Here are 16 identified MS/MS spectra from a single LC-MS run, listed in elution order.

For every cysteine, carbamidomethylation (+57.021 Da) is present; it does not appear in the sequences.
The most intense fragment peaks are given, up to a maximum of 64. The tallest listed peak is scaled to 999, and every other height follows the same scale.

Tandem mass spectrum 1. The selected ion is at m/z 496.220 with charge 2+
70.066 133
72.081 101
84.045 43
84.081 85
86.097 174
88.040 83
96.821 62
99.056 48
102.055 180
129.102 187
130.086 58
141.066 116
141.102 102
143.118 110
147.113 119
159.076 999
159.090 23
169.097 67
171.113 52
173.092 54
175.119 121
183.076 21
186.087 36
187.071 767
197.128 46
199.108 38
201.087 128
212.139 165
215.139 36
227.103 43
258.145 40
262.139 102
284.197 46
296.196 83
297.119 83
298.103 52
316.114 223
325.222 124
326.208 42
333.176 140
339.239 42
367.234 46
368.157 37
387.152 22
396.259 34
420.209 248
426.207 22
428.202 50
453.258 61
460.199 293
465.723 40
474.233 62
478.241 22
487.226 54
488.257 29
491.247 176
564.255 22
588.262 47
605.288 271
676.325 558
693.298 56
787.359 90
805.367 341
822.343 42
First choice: DAEANASADK (confidence 0.99)
Calculated mass: 990.4254 Da
Labelled peaks:
* 159.076 = a2
* 187.071 = b2
* 676.325 = y7
* 805.367 = y8
* 605.288 = y6
* 420.209 = y4
* 316.114 = b3
* 129.102 = y1-H2O
* 102.055 = immonium E
* 491.247 = y5
* 333.176 = y3
* 201.087 = internal AE
* 147.113 = y1
* 262.139 = y2
* 787.359 = y8-H2O
* 84.081 = immonium K-NH3
* 88.040 = a1
* 130.086 = y1-NH3
* 173.092 = internal AE-CO
* 298.103 = b3-H2O
* 588.262 = y6-NH3
* 84.045 = immonium E-H2O
* 186.087 = internal AN
* 387.152 = b4
* 183.076 = internal AE-H2O

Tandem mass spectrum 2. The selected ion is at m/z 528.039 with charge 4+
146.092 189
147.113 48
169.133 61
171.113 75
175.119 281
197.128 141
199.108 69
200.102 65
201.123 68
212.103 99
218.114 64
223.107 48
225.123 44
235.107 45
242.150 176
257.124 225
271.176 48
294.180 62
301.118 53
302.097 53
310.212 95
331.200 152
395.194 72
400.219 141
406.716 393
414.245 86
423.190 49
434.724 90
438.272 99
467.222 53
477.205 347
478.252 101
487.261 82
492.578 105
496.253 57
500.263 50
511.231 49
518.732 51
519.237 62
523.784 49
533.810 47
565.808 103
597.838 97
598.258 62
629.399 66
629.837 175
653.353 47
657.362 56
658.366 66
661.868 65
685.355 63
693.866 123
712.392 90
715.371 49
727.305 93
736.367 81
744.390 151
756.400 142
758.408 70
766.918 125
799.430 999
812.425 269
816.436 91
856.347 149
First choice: KVGHSLTQQGRPVSGVM[Oxidation]VGR (confidence 0.90)
Calculated mass: 2108.1273 Da
Labelled peaks:
* 175.119 = y1
* 629.837 = y12++
* 744.390 = y14++
* 766.918 = b15++
* 693.866 = y13++
* 565.808 = y11++
* 597.838 = y12-CH4SO++
* 712.392 = y14-CH4SO++
* 414.245 = y4-CH4SO
* 758.408 = b15-NH3++
* 661.868 = y13-CH4SO++
* 685.355 = y13-NH3++
* 657.362 = y7-CH4SO
* 523.784 = p-NH3++++
* 533.810 = y11-CH4SO++

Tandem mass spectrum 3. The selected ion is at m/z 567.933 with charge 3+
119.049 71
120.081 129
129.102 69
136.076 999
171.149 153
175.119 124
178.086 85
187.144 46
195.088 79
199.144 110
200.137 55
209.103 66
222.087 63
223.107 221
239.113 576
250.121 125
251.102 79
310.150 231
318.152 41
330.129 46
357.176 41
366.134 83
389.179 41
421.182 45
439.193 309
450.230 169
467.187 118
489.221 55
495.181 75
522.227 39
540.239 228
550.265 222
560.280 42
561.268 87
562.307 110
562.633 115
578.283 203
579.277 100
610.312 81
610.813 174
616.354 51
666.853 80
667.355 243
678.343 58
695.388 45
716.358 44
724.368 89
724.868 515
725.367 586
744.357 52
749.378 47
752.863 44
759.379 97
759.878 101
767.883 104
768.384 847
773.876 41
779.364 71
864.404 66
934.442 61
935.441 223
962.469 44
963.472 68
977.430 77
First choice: KRFDDDEAFQSTSR (confidence 0.90)
Calculated mass: 1700.7754 Da
Labelled peaks:
* 578.283 = y5
* 450.230 = y4
* 120.081 = immonium F
* 175.119 = y1
* 561.268 = y5-NH3
* 977.430 = b8
* 779.364 = y7-NH3
* 489.221 = b8++
* 560.280 = y5-H2O
* 389.179 = b6++

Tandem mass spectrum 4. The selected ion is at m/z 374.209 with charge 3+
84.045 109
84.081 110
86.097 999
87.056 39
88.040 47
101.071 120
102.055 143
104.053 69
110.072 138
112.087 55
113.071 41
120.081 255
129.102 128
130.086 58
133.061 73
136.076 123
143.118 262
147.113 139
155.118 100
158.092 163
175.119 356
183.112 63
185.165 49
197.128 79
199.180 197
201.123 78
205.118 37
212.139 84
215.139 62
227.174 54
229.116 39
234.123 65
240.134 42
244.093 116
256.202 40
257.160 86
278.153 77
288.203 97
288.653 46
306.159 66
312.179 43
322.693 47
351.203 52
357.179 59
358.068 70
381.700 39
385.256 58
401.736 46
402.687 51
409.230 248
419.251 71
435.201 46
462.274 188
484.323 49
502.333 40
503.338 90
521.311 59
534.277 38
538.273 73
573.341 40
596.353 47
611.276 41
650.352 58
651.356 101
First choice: LLDQLEPHR (confidence 0.99)
Calculated mass: 1119.6037 Da
Labelled peaks:
* 86.097 = immonium L/I
* 175.119 = y1
* 409.230 = y3
* 199.180 = a2
* 158.092 = y1-NH3
* 102.055 = immonium E
* 110.072 = immonium H
* 101.071 = immonium Q
* 84.045 = immonium E-H2O
* 651.356 = y5
* 538.273 = y4
* 357.179 = internal LDQ
* 112.087 = immonium R-NH3
* 227.174 = b2
* 88.040 = immonium D
* 312.179 = y2
* 381.700 = y6-NH3++
* 205.118 = y3++

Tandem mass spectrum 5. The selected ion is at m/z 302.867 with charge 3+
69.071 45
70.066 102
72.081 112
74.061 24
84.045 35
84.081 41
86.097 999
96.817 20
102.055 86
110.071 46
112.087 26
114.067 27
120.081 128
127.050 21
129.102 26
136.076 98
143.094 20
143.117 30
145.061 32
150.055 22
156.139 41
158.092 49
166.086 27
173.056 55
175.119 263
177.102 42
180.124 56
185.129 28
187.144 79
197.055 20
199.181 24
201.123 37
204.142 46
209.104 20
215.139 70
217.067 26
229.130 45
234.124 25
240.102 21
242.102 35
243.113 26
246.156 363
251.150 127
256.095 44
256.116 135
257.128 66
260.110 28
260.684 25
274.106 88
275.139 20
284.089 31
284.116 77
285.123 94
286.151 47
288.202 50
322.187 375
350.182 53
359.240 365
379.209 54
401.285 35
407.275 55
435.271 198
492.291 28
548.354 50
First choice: LHALILAR (confidence 0.99)
Calculated mass: 905.5811 Da
Labelled peaks:
* 86.097 = immonium L/I
* 322.187 = b3
* 359.240 = y3
* 246.156 = y2
* 175.119 = y1
* 435.271 = b4
* 251.150 = b2
* 180.124 = y3++
* 407.275 = a4
* 548.354 = b5
* 158.092 = y1-NH3
* 110.071 = immonium H
* 229.130 = y2-NH3
* 185.129 = internal AL
* 112.087 = immonium R-NH3
* 209.104 = internal HA

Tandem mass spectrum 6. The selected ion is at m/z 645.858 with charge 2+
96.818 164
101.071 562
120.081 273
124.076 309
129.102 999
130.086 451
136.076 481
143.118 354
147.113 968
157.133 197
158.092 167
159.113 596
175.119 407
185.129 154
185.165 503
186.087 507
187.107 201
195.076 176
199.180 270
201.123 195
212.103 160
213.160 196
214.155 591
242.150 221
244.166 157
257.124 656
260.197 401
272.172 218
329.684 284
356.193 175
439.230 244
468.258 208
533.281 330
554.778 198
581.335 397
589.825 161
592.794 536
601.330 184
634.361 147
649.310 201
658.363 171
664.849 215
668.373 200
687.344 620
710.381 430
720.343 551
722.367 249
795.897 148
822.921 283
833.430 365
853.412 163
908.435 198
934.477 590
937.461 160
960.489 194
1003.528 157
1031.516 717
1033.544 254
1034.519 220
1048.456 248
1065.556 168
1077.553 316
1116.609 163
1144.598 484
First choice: LLRPDDYSALK (confidence 0.99)
Calculated mass: 1289.6980 Da
Labelled peaks:
* 129.102 = y1-H2O
* 147.113 = y1
* 1031.516 = b9
* 1144.598 = b10
* 136.076 = immonium Y
* 130.086 = y1-NH3
* 710.381 = b6
* 260.197 = y2
* 581.335 = y5
* 199.180 = a2
* 908.435 = y8
* 1116.609 = a10

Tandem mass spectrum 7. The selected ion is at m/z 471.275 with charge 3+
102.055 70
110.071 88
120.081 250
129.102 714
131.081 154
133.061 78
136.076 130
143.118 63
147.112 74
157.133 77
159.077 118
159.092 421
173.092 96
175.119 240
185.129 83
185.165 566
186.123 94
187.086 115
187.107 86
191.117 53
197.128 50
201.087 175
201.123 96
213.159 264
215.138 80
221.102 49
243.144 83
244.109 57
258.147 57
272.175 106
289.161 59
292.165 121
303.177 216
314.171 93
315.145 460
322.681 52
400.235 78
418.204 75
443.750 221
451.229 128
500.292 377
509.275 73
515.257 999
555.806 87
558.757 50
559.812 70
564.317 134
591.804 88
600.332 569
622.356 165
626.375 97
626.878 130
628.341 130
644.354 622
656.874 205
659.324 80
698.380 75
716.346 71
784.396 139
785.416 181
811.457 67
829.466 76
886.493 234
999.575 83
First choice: VLAEIGGKPMIQR (confidence 0.99)
Calculated mass: 1410.8017 Da
Labelled peaks:
* 644.354 = y5
* 600.332 = y11++
* 185.165 = a2
* 500.292 = y9++
* 213.159 = b2
* 175.119 = y1
* 886.493 = y8
* 443.750 = y8++
* 303.177 = y2
* 656.874 = y12++
* 622.356 = b7-H2O
* 314.171 = y5-NH3++
* 555.806 = y10-H2O++
* 243.144 = internal GGK
* 999.575 = y9
* 829.466 = y7
* 102.055 = immonium E
* 322.681 = y5++

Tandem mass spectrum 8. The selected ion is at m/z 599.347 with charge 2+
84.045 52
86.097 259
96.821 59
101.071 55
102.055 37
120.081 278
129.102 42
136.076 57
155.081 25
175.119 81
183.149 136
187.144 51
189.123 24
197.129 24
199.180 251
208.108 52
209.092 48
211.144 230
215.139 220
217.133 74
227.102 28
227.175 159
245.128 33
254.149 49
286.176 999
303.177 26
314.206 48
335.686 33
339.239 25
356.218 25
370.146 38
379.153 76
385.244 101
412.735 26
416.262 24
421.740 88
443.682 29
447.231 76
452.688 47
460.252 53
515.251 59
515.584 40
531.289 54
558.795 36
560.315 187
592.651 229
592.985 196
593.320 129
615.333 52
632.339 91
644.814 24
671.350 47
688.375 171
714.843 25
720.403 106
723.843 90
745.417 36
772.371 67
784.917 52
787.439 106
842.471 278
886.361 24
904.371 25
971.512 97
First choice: LIEPLTATSPR (confidence 0.99)
Calculated mass: 1196.6765 Da
Labelled peaks:
* 286.176 = internal LTA
* 842.471 = y8
* 86.097 = immonium L/I
* 199.180 = a2
* 227.175 = b2
* 971.512 = y9
* 632.339 = y6
* 421.740 = y8++
* 175.119 = y1
* 531.289 = y5
* 460.252 = y4
* 84.045 = immonium E-H2O
* 102.055 = immonium E
* 745.417 = y7
* 412.735 = y8-H2O++
* 356.218 = b3

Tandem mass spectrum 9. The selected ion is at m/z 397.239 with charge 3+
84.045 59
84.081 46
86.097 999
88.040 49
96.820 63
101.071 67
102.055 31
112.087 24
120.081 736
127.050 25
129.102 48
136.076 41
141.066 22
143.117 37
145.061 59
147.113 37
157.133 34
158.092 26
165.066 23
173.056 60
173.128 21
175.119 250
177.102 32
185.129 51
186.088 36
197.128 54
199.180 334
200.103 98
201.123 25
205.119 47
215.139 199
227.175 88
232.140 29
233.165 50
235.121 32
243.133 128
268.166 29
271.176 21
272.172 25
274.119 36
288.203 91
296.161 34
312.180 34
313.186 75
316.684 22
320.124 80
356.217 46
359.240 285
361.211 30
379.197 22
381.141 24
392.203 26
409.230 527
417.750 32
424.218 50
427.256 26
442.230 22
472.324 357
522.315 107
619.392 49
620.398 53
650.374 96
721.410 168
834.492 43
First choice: LLELAQIPHR (confidence 0.99)
Calculated mass: 1188.6979 Da
Labelled peaks:
* 86.097 = immonium L/I
* 409.230 = y3
* 199.180 = a2
* 175.119 = y1
* 215.139 = internal LE-CO
* 721.410 = y6
* 243.133 = internal LE
* 522.315 = y4
* 200.103 = internal AQ
* 650.374 = y5
* 227.175 = b2
* 313.186 = internal LAQ
* 101.071 = immonium Q
* 84.045 = immonium E-H2O
* 185.129 = internal LA
* 205.119 = y3++
* 356.217 = b3
* 834.492 = y7
* 157.133 = internal LA-CO
* 312.180 = y2
* 235.121 = internal PH
* 417.750 = y7++
* 102.055 = immonium E
* 361.211 = y6++
* 158.092 = y1-NH3
* 427.256 = internal LELA
* 392.203 = y3-NH3
* 112.087 = immonium R-NH3
* 442.230 = internal ELAQ

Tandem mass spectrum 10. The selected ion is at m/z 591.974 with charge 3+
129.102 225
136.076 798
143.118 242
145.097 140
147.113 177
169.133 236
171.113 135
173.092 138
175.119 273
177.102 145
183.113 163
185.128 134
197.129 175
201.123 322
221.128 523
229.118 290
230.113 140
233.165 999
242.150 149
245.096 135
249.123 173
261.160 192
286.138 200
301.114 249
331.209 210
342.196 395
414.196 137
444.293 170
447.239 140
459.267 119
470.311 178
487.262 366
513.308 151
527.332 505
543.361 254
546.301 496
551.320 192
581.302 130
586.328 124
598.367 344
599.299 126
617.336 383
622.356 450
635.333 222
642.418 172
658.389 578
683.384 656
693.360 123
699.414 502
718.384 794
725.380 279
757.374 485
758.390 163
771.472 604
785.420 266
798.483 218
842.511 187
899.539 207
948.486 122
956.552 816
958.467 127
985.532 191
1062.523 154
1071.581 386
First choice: IQQQTINYYAGLYAK (confidence 0.90)
Calculated mass: 1772.9097 Da
Labelled peaks:
* 136.076 = immonium Y
* 622.356 = y6
* 201.123 = y2-NH3
* 785.420 = y7
* 129.102 = y1-H2O
* 551.320 = y5
* 147.113 = y1
* 1062.523 = y9
* 242.150 = b2
* 581.302 = b5-H2O
* 948.486 = y8

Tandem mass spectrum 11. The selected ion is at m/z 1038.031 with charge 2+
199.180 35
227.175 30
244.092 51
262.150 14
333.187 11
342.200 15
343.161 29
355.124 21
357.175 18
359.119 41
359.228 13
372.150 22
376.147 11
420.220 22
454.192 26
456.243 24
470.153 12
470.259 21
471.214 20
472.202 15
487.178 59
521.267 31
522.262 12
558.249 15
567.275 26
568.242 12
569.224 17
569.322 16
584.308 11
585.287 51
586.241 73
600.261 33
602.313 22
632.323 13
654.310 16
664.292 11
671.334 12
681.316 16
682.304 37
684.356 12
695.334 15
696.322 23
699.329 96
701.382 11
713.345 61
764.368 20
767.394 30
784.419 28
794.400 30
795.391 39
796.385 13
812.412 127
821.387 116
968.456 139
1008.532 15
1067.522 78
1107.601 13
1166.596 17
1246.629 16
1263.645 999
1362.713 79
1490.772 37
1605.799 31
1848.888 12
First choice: LIDQDQVPVVFGGWTSASR (confidence 0.99)
Calculated mass: 2074.0484 Da
Labelled peaks:
* 1263.645 = y12
* 968.456 = y9
* 812.412 = b7
* 821.387 = y8
* 1362.713 = y13
* 1067.522 = y10
* 713.345 = b6
* 487.178 = internal DQDQ
* 585.287 = b5
* 244.092 = internal DQ
* 359.119 = internal DQD
* 795.391 = b7-NH3
* 1490.772 = y14
* 199.180 = a2
* 1605.799 = y15
* 521.267 = y5
* 794.400 = b7-H2O
* 227.175 = b2
* 343.161 = internal DQV
* 784.419 = a7
* 567.275 = b5-H2O
* 696.322 = b6-NH3
* 372.150 = internal QDQ
* 420.220 = y4
* 470.259 = b4
* 764.368 = y7
* 357.175 = internal IDQ
* 1166.596 = y11
* 1246.629 = y12-NH3
* 342.200 = b3
* 472.202 = internal IDQD
* 695.334 = b6-H2O
* 1008.532 = b9
* 262.150 = y2
* 1107.601 = b10
* 632.323 = y12++
* 1848.888 = y17
* 333.187 = y3

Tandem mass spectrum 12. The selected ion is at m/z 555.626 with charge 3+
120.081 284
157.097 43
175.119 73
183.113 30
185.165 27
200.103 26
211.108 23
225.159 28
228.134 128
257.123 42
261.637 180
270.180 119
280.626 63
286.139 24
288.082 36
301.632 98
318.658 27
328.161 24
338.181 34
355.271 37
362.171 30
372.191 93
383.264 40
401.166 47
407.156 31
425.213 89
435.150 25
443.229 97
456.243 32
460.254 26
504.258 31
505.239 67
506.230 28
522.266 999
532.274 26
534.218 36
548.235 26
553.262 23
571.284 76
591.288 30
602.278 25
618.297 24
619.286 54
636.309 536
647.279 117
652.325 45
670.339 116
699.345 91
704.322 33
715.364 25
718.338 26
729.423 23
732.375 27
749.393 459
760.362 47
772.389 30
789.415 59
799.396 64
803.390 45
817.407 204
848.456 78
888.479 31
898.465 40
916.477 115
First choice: VGLLGDDFVLNPSYR (confidence 0.99)
Calculated mass: 1663.8570 Da
Labelled peaks:
* 522.266 = y4
* 636.309 = y5
* 749.393 = y6
* 120.081 = immonium F
* 817.407 = b8
* 261.637 = y4++
* 228.134 = internal LN
* 270.180 = b3
* 670.339 = b7
* 916.477 = b9
* 425.213 = y3
* 848.456 = y7
* 175.119 = y1
* 505.239 = y4-NH3
* 799.396 = b8-H2O
* 789.415 = a8
* 619.286 = y5-NH3
* 401.166 = internal LGDD
* 652.325 = b7-H2O
* 157.097 = b2
* 898.465 = b9-H2O
* 383.264 = b4
* 355.271 = a4
* 288.082 = internal GDD
* 338.181 = y2
* 888.479 = a9
* 504.258 = y4-H2O
* 362.171 = internal DFV
* 318.658 = y5++
* 435.150 = internal GDDF
* 618.297 = y5-H2O
* 286.139 = internal LGD

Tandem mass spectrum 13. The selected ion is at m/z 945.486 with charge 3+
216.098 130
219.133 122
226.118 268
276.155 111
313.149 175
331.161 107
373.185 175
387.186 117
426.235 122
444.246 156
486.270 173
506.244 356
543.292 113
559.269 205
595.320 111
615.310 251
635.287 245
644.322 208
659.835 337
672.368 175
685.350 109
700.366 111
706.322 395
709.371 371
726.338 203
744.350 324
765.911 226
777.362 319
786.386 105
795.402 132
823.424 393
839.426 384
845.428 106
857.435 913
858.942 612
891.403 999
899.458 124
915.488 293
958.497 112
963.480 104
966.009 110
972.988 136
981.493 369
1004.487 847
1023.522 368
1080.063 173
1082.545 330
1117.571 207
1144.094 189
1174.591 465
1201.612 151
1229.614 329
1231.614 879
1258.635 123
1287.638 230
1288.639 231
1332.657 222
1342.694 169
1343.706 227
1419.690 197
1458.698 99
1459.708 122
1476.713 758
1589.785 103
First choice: WVAVRPSGHAQEVLDAITDLQNNTSI (confidence 0.90)
Calculated mass: 2833.4359 Da
Labelled peaks:
* 858.942 = b16++
* 823.424 = b15++
* 709.371 = b13++
* 1023.522 = b19++
* 659.835 = b12++
* 915.488 = b17++
* 765.911 = b14++
* 1144.094 = b21++
* 1080.063 = b20++
* 219.133 = y2
* 700.366 = b13-H2O++
* 595.320 = b11++
* 966.009 = b18++

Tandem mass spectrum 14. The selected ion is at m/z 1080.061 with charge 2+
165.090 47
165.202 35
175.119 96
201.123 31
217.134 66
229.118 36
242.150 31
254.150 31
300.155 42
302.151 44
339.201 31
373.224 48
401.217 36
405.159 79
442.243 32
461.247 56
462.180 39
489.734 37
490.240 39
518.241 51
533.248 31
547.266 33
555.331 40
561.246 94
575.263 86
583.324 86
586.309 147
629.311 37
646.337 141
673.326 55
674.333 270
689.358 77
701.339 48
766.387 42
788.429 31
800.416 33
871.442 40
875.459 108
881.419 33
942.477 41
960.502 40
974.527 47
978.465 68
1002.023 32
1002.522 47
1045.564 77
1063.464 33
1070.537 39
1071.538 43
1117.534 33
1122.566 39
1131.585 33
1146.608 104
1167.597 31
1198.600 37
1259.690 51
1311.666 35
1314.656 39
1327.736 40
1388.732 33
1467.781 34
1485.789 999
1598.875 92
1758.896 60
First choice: VGPFCIPELTAVSVGQTLDR (confidence 0.99)
Calculated mass: 2158.1092 Da
Labelled peaks:
* 1485.789 = y14
* 674.333 = b6
* 646.337 = a6
* 875.459 = y8
* 1146.608 = y11
* 175.119 = y1
* 561.246 = b5
* 1598.875 = y15
* 405.159 = internal PFC
* 689.358 = y6
* 1045.564 = y10
* 1758.896 = y16
* 518.241 = internal PFCI
* 1259.690 = y12
* 373.224 = a4
* 1002.522 = y18++ M+1
* 974.527 = y9
* 302.151 = internal GPF
* 1071.538 = p-NH3++
* 871.442 = y16-NH3++
* 462.180 = internal GPFC
* 401.217 = b4
* 229.118 = internal LD
* 1467.781 = y14-H2O
* 1388.732 = y13
* 1002.023 = y18++
* 254.150 = b3
* 788.429 = y7
* 1167.597 = b11-H2O
* 201.123 = internal LD-CO

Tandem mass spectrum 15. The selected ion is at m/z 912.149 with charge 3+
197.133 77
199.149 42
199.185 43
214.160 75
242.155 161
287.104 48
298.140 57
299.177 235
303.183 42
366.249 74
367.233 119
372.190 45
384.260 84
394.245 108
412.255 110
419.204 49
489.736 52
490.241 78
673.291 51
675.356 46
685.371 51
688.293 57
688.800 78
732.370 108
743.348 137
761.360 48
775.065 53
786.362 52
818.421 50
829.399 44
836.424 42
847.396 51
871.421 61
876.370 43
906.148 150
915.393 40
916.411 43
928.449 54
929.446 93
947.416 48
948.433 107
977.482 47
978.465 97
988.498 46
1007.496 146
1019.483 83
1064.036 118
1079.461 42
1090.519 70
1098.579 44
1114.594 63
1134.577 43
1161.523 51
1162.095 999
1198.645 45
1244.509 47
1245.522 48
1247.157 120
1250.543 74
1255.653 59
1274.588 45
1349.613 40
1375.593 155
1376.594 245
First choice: QLGIPVLGVAENMSAFIPPDRPEQR (confidence 0.90)
Calculated mass: 2733.4272 Da
Labelled peaks:
* 1162.095 = y21++
* 299.177 = b3
* 242.155 = b2
* 906.148 = p-H2O+++
* 1007.496 = y18++
* 1247.157 = y23++
* 367.233 = internal GIPV
* 1064.036 = y19++
* 412.255 = b4
* 394.245 = b4-H2O
* 929.446 = y16++
* 384.260 = a4
* 685.371 = y5
* 977.482 = y8-NH3
* 829.399 = y14++
* 303.183 = y2

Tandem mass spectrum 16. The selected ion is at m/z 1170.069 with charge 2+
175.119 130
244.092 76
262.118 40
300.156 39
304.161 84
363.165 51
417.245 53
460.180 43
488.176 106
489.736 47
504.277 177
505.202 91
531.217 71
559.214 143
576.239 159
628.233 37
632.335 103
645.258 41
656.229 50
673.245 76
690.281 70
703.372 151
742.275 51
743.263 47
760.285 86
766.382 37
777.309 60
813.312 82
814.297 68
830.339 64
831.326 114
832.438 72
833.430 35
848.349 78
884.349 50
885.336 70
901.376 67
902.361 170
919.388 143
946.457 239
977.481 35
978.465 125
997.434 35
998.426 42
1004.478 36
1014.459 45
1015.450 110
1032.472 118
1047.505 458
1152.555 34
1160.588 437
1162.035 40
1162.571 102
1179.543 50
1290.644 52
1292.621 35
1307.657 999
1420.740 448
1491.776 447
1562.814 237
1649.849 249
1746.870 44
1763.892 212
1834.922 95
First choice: AGDFNANSAAIFLTNEAQSLER (confidence 0.99)
Calculated mass: 2338.1190 Da
Labelled peaks:
* 1307.657 = y11
* 1047.505 = y9
* 1420.740 = y12
* 1491.776 = y13
* 1160.588 = y10
* 1649.849 = y15
* 946.457 = y8
* 1562.814 = y14
* 1763.892 = y16
* 504.277 = y4
* 902.361 = b10-NH3
* 576.239 = b6
* 703.372 = y6
* 559.214 = b6-NH3
* 919.388 = b10
* 175.119 = y1
* 1032.472 = b11
* 831.326 = b9-NH3
* 1015.450 = b11-NH3
* 488.176 = b5-NH3
* 632.335 = y5
* 1834.922 = y17
* 505.202 = b5
* 760.285 = b8-NH3
* 304.161 = y2
* 848.349 = b9
* 244.092 = b3
* 690.281 = b7
* 901.376 = b10-H2O
* 830.339 = b9-H2O
* 777.309 = b8
* 417.245 = y3
* 1179.543 = b12
* 1014.459 = b11-H2O
* 1746.870 = y16-NH3
* 262.118 = internal FN
* 1004.478 = a11
* 1292.621 = b13

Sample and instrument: Conditions of this sample: organism: Synechococcus; treatment: uninfected. The proteins underwent trypsin digestion. Data were collected with HCD fragmentation on Q Exactive.